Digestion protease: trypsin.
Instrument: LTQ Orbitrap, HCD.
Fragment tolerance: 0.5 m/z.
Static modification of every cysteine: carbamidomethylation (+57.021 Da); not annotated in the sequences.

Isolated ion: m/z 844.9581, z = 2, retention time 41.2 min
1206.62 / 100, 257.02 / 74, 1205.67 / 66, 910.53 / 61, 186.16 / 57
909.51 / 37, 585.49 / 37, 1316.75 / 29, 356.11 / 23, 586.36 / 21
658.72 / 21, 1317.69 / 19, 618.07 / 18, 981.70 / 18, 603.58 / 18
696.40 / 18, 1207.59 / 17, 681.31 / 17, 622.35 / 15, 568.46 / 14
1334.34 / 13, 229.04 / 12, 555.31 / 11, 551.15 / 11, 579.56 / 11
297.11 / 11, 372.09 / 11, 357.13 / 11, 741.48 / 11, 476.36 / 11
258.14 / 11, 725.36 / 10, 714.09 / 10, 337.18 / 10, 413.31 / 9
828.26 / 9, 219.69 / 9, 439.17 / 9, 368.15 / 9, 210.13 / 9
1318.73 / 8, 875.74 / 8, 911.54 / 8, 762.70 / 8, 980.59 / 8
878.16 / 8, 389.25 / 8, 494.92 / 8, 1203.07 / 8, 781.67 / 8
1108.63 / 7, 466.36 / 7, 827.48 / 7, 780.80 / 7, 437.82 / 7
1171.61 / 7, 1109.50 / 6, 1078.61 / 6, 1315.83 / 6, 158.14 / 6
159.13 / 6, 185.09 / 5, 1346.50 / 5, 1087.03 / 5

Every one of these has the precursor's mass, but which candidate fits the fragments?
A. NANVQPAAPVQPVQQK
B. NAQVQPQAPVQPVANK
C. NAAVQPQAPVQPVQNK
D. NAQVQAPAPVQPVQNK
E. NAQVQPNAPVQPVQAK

Candidate C. How many b and y ions match? 1 for A, 2 for B, 11 for C, 7 for D and 2 for E.

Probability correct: 0.99
Fragment assignments:
  158.14 a2
  186.16 b2
  229.04 a3
  257.02 b3
  356.11 b4
  372.09 y3-NH3
  389.25 y3
  466.36 b5-H2O
  585.49 y5
  603.58 y11^2+
  681.31 a7
  696.40 y6-NH3
  909.51 y8
  980.59 y9
  1108.63 y10
  1109.50 y10 iso1
  1205.67 y11
  1315.83 y12-H2O
  1316.75 y12-NH3
  1317.69 y12-NH3 iso1